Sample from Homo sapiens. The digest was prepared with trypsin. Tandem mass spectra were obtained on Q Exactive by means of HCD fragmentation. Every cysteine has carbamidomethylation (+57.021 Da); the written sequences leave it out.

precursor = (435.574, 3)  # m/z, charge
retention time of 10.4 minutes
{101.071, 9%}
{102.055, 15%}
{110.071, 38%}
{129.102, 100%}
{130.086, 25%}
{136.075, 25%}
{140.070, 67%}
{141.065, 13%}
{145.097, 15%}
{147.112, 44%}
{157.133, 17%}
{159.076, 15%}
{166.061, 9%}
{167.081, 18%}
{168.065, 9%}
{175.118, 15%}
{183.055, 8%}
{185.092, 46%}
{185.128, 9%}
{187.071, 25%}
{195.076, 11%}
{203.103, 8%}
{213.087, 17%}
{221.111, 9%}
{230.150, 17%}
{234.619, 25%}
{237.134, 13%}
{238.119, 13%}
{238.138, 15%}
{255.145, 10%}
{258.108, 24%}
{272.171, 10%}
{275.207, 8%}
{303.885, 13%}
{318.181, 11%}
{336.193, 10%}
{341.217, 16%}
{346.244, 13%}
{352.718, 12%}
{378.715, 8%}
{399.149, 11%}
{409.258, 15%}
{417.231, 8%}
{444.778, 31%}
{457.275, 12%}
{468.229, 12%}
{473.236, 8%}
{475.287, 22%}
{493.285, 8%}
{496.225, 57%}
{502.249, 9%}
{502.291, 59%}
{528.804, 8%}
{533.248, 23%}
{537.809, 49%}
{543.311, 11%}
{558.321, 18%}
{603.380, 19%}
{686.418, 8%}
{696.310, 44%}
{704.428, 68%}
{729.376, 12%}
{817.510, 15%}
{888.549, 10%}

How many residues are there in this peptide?
12 amino acid residues.

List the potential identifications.
ETADAITKEAKK [confident, 99%]

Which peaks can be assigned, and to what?
a(1) at 102.055, y(1)-H2O at 129.102, y(1)-NH3 at 130.086, y(1) at 147.112, a(2) at 203.103, b(2)-H2O at 213.087, ADA internal at 258.108, y(2) at 275.207, y(3) at 346.244, y(6)++ at 352.718, b(4)-H2O at 399.149, y(7)++ at 409.258, y(8)++ at 444.778, y(4)-H2O at 457.275, y(4) at 475.287, y(9)-H2O++ at 493.285, y(9)++ at 502.291, y(10)-H2O++ at 528.804, y(10)++ at 537.809, y(5) at 603.380, y(6)-H2O at 686.418, y(6) at 704.428, y(7) at 817.510, y(8) at 888.549